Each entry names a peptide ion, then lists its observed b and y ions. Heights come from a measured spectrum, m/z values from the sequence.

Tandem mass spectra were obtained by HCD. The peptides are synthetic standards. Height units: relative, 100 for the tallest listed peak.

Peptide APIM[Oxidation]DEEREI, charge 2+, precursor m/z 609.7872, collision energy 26
132.102 2 y1
169.097 17 b2
282.181 9 b3
417.246 5 y3
429.217 8 b4
469.200 3 y7^2
479.719 5 b8^2
525.742 13 y8^2
544.240 21 b9^2
544.244 21 b5
546.288 8 y4
574.269 100 y9^2
673.286 3 b6
675.331 7 y5
790.358 23 y6
802.329 2 b7
937.393 39 y7
958.430 2 b8
1050.477 22 y8
1087.472 2 b9
1147.530 2 y9

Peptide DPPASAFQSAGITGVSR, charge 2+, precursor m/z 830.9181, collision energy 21
175.119 4 y1
213.087 14 b2
262.151 15 y2
310.140 10 b3
381.177 21 b4
418.241 12 y4
468.209 11 b5
519.289 23 y5
539.246 21 b6
632.373 6 y6
686.314 20 b7
689.394 28 y7
724.878 100 y15^2
760.431 15 y8
773.405 66 y16^2
814.373 25 b8
847.463 37 y9
901.405 11 b9
972.442 13 b10
975.522 27 y10
1029.464 5 b11
1122.590 48 y11
1142.548 20 b12
1193.627 21 y12
1243.595 8 b13
1280.659 27 y13
1300.617 3 b14
1351.696 8 y14
1399.685 11 b15
1448.749 36 y15

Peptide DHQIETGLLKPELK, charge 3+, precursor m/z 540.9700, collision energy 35
147.113 34 y1
253.093 100 b2
260.197 59 y2
307.697 3 y5^2
312.143 2 b5^2
362.667 3 b6^2
364.239 5 y6^2
381.152 48 b3
389.239 4 y3
391.177 2 b7^2
420.781 3 y7^2
449.292 7 y8^2
486.292 90 y4
494.236 32 b4
499.816 13 y9^2
564.337 8 y10^2
614.387 33 y5
616.835 2 b11^2
620.879 9 y11^2
623.278 19 b5
681.357 7 b12^2
684.909 5 y12^2
724.326 4 b6
727.471 29 y6
737.899 1 b13^2
781.348 24 b7
840.555 5 y7
894.432 19 b8
897.577 11 y8
998.624 9 y9
1007.516 10 b9
1127.667 6 y10

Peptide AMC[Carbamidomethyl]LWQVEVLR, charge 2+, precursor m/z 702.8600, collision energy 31
175.119 10 y1
203.085 9 b2
288.203 6 y2
363.116 47 b3
387.271 10 y3
465.264 2 y7^2
476.200 6 b4
516.314 21 y4
601.821 3 y9^2
615.382 28 y5
662.279 5 b5
667.341 1 y10^2
743.441 53 y6
790.337 2 b6
889.406 1 b7
929.520 100 y7
1018.448 1 b8
1042.604 40 y8
1202.635 25 y9

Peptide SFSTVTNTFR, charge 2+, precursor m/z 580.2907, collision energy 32
175.119 11 y1
235.108 62 b2
319.666 1 y5^2
322.140 9 b3
322.187 6 y2
369.201 2 y6^2
419.725 1 y7^2
423.235 7 y3
463.241 1 y8^2
522.256 1 b5
537.278 19 y4
623.304 1 b6
638.326 94 y5
737.394 42 y6
838.442 34 y7
925.474 100 y8
1072.542 1 y9

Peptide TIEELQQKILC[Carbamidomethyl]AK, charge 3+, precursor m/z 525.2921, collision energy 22
147.113 1 y1
215.139 12 b2
344.182 1 b3
366.725 1 y6^2
378.181 1 y3
430.755 1 y7^2
473.224 1 b4
491.265 1 y4
494.784 1 y8^2
542.306 1 b9^2
551.326 3 y9^2
604.349 1 y5
615.847 6 y10^2
680.369 100 y11^2
732.444 1 y6
736.911 3 y12^2
860.502 1 y7

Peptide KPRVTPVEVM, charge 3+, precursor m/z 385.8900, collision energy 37
150.058 100 y1
226.155 4 b2
249.127 6 y2
291.690 11 b5^2
340.216 34 b6^2
389.750 12 b7^2
454.272 9 b8^2
582.372 21 b5
778.493 24 b7
907.536 35 b8

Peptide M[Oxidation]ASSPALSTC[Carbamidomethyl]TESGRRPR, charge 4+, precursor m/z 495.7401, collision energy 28
175.119 4 y1
219.080 11 b2
306.112 3 b3
364.717 3 y6^2
373.521 3 y9^3
393.144 4 b4
407.204 10 y10^3
436.214 20 y11^3
497.588 5 y13^3
529.939 56 y14^3
558.950 11 y15^3
559.778 28 y9^2
561.234 18 b6
587.960 6 y16^3
610.302 40 y10^2
611.639 4 y17^3
653.818 100 y11^2
674.318 3 b7
710.360 35 y12^2
745.878 13 y13^2
794.405 26 y14^2

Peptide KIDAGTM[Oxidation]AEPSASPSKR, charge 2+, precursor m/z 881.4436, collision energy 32
175.119 19 y1
357.213 18 b3
428.250 6 b4
485.272 6 b5
487.299 19 y4
574.331 8 y5
586.320 7 b6
645.368 6 y6
760.854 13 y15^2
829.453 100 y8
933.435 15 b9
958.495 18 y9
1029.532 24 y10
1176.568 11 y11
1334.637 9 y13
1405.674 11 y14
1520.701 6 y15

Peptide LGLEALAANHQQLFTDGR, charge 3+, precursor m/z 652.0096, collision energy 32
171.113 46 b2
175.119 8 y1
232.140 100 y2
284.197 26 b3
347.167 20 y3
413.239 6 b4
448.215 26 y4
484.277 19 b5
551.275 30 y9^2
595.283 45 y5
608.297 19 y10^2
643.815 31 y11^2
679.334 84 y12^2
708.367 34 y6
735.876 57 y13^2
771.395 88 y14^2
835.916 52 y15^2
836.426 75 y7
892.458 8 y16^2
920.969 33 y17^2
964.485 44 y8
1101.544 19 y9
1215.587 17 y10
1357.661 6 y12

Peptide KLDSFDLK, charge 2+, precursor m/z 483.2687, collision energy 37
147.113 96 y1
242.186 26 b2
260.197 100 y2
357.213 21 b3
375.224 33 y3
444.245 6 b4
522.292 11 y4
591.314 13 b5
609.324 34 y5
706.341 49 b6
724.351 52 y6
819.425 9 b7
837.435 45 y7